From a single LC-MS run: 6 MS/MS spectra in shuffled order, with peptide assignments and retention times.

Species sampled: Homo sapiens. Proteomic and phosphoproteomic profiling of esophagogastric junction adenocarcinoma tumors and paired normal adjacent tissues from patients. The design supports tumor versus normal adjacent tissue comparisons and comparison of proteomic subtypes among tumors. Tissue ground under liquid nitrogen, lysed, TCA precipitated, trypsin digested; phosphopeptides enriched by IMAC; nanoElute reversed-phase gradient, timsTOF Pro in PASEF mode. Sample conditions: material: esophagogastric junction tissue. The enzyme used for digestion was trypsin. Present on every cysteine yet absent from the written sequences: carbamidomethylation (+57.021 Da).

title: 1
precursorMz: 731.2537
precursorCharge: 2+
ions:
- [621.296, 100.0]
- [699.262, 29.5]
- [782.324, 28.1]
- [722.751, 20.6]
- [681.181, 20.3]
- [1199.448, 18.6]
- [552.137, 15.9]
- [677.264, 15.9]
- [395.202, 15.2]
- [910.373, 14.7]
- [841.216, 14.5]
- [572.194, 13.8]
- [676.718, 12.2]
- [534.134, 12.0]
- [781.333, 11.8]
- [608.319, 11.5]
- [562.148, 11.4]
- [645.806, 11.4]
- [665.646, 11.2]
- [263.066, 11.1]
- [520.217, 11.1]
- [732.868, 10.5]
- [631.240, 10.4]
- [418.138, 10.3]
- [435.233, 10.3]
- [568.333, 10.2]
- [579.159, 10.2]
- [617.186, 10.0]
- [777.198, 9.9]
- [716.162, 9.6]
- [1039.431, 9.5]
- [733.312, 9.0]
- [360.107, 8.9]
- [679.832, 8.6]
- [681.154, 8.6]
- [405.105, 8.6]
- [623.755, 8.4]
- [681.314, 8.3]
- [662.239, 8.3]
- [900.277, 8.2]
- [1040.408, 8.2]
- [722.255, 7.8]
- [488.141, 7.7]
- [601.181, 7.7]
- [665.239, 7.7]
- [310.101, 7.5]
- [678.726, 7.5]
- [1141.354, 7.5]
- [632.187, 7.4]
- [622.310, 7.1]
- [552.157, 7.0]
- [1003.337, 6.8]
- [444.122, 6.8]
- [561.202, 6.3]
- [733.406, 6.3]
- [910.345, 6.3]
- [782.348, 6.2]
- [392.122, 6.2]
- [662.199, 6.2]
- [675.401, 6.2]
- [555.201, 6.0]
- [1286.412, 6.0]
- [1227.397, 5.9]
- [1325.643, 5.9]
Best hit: M[Oxidation]DCQ[Deamidated]ECPEGYR
Conf.: firm
Lower-ranked matches: -
Ions assigned: 263.066 b2, 395.202 y3, 405.105 internal DCQ[Deamidated], 488.141 b4-CH4SO, 520.217 y8^2+, 534.134 b4-H2O, 552.137 b4, 617.186 b5-CH4SO, 621.296 y5, 681.181 b5, 699.262 precursor-CH4SO^2+, 722.255 precursor-H2O^2+, 722.751 precursor-NH3^2+, 781.333 y6, 841.216 b6, 910.373 y7, 1039.431 y8, 1199.448 y9
Eluted at 11.8 min

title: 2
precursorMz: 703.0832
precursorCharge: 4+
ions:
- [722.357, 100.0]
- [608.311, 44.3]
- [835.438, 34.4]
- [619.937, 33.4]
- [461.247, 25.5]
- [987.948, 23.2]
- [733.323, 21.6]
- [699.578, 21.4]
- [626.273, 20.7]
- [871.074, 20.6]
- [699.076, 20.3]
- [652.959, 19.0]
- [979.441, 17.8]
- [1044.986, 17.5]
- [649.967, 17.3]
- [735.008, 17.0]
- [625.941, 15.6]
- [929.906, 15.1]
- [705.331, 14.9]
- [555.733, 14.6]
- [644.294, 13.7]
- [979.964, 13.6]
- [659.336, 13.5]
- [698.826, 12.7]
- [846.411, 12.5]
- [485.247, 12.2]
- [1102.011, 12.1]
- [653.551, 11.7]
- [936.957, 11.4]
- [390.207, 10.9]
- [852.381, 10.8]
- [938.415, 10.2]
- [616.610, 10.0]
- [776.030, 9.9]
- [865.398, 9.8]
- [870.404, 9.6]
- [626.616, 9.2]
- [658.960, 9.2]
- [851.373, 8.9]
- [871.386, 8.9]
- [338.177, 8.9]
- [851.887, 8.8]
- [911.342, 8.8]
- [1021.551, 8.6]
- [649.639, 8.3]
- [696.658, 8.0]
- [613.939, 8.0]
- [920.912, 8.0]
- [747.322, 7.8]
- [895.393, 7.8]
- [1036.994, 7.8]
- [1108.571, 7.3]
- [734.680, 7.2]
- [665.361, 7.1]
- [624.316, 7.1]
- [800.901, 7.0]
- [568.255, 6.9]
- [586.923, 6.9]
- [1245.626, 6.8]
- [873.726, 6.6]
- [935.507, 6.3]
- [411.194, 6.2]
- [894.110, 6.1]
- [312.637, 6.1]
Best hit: TVHFHDNSGDVFHAHSSVLNFATNR
Conf.: firm
Lower-ranked matches: -
Ions assigned: 338.177 b3, 390.207 y3, 411.194 internal HSSV, 461.247 y4, 485.247 b4, 555.733 b10^2+, 608.311 y5, 625.941 b17^3+, 626.273 b17^3+ isotope, 658.960 b18^3+, 696.658 b19^3+, 698.826 precursor-NH3^4+, 699.076 precursor-NH3^4+ isotope, 705.331 y6-NH3, 722.357 y6, 734.680 b20^3+, 735.008 b20^3+ isotope, 747.322 b13^2+, 800.901 y14^2+, 835.438 y7, 851.373 b7, 870.404 y23^3+, 929.906 b17-NH3^2+, 938.415 b8, 979.441 b18-NH3^2+, 979.964 y18^2+, 987.948 b18^2+, 1021.551 y9, 1036.994 y19^2+, 1108.571 y10, 1245.626 y11
Eluted at 41.1 min

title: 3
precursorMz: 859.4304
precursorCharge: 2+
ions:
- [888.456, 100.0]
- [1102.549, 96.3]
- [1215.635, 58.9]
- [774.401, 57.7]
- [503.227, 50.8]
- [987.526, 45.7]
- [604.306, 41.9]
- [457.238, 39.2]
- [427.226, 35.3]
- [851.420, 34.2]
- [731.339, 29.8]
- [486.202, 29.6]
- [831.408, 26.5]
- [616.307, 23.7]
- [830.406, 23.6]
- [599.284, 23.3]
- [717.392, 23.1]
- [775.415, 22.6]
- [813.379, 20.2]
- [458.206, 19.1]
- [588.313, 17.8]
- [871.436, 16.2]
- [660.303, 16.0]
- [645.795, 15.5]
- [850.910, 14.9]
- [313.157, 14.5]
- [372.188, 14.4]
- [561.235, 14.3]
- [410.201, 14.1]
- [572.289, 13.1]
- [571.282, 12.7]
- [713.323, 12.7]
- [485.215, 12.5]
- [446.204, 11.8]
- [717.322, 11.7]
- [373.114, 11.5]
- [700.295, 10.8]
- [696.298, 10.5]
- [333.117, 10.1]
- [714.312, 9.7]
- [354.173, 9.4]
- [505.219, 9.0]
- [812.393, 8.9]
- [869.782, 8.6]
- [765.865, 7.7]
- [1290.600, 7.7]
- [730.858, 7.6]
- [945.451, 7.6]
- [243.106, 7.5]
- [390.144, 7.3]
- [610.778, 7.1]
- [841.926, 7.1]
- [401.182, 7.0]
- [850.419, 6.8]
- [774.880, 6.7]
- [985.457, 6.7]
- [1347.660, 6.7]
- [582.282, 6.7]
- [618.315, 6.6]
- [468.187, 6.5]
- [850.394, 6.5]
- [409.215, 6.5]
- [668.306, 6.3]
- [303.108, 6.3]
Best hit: GISNMLDVNGLFTLSH
Conf.: firm
Lower-ranked matches: -
Ions assigned: 243.106 y2, 354.173 b4-H2O, 372.188 b4, 446.204 internal ISNM, 457.238 y4, 485.215 b5-H2O, 486.202 b5-NH3, 503.227 b5, 588.313 a6, 599.284 b6-NH3, 604.306 y5, 616.307 b6, 713.323 b7-H2O, 714.312 b7-NH3, 717.392 y6, 730.858 y13^2+, 731.339 b7, 765.865 y14-NH3^2+, 812.393 b8-H2O, 813.379 b8-NH3, 830.406 b8, 850.419 precursor-H2O^2+, 850.910 precursor-NH3^2+, 871.436 y8-NH3, 888.456 y8, 987.526 y9, 1102.549 y10, 1215.635 y11
Eluted at 82.2 min

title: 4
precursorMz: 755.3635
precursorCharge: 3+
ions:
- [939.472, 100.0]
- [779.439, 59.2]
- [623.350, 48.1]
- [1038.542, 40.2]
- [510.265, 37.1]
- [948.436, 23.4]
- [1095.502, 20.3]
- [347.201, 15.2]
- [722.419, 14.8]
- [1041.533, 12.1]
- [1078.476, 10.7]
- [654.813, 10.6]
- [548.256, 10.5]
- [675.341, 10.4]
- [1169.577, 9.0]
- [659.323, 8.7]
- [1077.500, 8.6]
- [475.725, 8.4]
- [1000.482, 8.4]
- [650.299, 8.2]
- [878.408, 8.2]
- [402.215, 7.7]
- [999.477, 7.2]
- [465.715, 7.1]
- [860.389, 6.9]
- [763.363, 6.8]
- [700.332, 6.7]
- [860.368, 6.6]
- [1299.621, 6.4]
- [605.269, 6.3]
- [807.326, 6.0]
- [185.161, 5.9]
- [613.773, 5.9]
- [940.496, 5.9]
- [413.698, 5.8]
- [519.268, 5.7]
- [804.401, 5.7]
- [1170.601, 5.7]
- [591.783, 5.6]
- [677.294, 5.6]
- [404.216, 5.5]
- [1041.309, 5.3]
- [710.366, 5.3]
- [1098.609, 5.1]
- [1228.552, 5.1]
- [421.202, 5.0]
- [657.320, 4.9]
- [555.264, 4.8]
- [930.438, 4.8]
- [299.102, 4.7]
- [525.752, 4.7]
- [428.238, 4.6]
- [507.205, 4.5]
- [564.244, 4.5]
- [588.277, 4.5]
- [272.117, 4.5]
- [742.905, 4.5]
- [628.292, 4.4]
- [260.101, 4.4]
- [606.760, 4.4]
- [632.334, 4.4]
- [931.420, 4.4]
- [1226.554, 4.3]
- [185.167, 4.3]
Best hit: QYKPSASN[Deamidated]AFMVCGVLYATR
Conf.: good
Lower-ranked matches: Q[Deamidated]YKPSASNAFMVCGVLYATR (speculative)
The peaks do not settle the modification site.
Ions assigned, taking the likeliest candidate: 347.201 y3, 402.215 b3-H2O, 465.715 b9-H2O^2+, 510.265 y4, 548.256 b10^2+, 605.269 b11-NH3^2+, 613.773 b11^2+, 623.350 y5, 675.341 b6, 722.419 y6, 779.439 y7, 860.389 b8-NH3, 930.438 b9-H2O, 931.420 b9-NH3, 939.472 y8, 948.436 b9, 1038.542 y9, 1077.500 b10-H2O, 1078.476 b10-NH3, 1095.502 b10, 1169.577 y10, 1226.554 b11, 1299.621 y11-NH3
Eluted at 60.4 min

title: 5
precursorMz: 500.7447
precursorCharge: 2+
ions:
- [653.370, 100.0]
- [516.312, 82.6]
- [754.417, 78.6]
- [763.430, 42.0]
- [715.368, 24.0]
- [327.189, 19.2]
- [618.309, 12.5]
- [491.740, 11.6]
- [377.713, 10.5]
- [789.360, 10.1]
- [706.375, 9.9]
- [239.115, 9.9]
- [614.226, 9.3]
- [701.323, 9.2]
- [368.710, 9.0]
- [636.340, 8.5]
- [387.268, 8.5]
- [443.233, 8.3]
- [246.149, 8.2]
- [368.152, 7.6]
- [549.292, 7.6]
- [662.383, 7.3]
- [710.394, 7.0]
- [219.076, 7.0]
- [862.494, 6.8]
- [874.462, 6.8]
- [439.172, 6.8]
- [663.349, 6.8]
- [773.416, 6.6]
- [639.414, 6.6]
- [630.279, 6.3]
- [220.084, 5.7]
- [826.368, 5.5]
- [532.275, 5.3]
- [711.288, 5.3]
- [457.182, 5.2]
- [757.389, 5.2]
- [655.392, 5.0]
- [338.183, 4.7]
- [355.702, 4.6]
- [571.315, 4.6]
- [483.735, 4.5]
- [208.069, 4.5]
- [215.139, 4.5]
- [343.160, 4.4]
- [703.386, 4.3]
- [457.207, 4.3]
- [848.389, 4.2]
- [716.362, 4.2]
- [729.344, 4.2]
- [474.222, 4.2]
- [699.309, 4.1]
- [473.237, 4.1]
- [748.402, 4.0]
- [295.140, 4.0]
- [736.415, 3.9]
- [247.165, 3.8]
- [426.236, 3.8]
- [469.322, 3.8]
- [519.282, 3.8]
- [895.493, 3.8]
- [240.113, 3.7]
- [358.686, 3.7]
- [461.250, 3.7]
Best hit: DMTHELVR
Conf.: firm
Lower-ranked matches: -
Ions assigned: 219.076 a2, 239.115 internal TH, 327.189 y5^2+, 368.710 y6-H2O^2+, 377.713 y6^2+, 387.268 y3, 443.233 y7^2+, 491.740 precursor-H2O^2+, 516.312 y4, 614.226 b5, 636.340 y5-NH3, 653.370 y5, 736.415 y6-H2O, 754.417 y6, 826.368 b7
Eluted at 20.7 min

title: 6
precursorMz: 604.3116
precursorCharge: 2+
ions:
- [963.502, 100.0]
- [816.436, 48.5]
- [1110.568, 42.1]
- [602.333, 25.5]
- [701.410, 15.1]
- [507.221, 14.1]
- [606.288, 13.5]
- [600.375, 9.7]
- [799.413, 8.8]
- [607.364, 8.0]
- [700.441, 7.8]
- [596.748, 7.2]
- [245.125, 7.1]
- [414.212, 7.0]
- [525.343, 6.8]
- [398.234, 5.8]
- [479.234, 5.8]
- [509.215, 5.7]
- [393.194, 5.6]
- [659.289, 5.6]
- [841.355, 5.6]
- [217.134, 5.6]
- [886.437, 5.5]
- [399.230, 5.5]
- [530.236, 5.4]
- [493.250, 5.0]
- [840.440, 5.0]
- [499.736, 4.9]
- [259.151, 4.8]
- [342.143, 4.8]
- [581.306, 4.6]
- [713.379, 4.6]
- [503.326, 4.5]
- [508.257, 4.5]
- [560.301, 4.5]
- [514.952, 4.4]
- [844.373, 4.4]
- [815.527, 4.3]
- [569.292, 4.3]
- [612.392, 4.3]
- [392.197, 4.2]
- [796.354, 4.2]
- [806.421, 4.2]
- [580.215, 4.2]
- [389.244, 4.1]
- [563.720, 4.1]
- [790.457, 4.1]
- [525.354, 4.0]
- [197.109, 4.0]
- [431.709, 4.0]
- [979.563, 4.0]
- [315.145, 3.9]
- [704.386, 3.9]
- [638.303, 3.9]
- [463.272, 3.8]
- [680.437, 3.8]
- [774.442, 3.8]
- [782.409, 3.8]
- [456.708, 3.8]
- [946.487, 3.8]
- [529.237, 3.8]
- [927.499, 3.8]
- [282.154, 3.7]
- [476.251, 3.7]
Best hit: PFFDVWQLR
Conf.: firm
Lower-ranked matches: -
Ions assigned: 217.134 a2, 245.125 b2, 315.145 internal WQ, 392.197 b3, 399.230 y3-NH3, 414.212 internal VWQ, 507.221 b4, 529.237 internal DVWQ, 602.333 y4, 606.288 b5, 701.410 y5, 799.413 y6-NH3, 816.436 y6, 946.487 y7-NH3, 963.502 y7, 1110.568 y8
Eluted at 78.1 min